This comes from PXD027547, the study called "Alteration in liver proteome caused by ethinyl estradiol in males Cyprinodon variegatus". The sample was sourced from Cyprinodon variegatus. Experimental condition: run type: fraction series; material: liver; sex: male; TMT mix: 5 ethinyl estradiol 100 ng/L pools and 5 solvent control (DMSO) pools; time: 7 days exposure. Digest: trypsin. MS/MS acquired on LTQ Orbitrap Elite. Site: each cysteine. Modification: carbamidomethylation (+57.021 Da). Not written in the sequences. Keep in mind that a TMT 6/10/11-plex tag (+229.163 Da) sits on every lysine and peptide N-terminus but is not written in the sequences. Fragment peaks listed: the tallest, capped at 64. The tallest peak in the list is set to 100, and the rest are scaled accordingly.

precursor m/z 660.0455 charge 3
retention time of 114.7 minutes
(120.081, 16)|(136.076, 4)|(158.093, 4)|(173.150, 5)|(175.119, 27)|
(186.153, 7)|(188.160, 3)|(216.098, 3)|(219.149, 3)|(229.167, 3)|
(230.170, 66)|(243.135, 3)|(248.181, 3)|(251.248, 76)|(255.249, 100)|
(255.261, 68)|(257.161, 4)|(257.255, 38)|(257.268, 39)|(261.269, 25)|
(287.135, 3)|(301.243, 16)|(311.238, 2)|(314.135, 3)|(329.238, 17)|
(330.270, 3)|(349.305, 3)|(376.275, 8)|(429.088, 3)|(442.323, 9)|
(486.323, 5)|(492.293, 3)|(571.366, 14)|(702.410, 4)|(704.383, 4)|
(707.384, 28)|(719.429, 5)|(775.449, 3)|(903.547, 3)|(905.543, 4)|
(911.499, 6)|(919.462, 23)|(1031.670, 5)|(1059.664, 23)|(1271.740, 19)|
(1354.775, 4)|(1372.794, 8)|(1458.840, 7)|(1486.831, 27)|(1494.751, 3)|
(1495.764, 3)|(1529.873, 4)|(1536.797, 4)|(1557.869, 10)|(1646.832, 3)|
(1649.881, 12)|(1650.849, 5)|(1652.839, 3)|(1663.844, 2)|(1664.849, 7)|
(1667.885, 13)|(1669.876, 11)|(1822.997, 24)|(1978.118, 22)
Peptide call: VLEMKPDTNAFVR
Probability: 99%
PTMs: only the fixed ones | Formula: C83[13C]8H150N20[15N]2O24S | Calculated mass: 1977.1123 Da | Precursor error: +1.2 ppm | Backbone bonds with an ion: 10 of 12
Fragment annotation: 120.081 is imm F, 158.093 is y1-17, 175.119 is y1, 230.170 is intact tag, 257.161 is y2-17, 287.135 is TNA internal, 301.243 is a1, 314.135 is PDT internal, 329.238 is b1, 442.323 is b2, 492.293 is y4, 571.366 is b3, 702.410 is b4, 704.383 is y10^2, 707.384 is y6, 919.462 is y8, 1031.670 is a5, 1059.664 is b5, 1271.740 is b7, 1354.775 is b8-18, 1372.794 is b8, 1458.840 is a9, 1486.831 is b9, 1529.873 is a10, 1536.797 is y11, 1557.869 is b10, 1649.881 is y12, 1978.118 is prec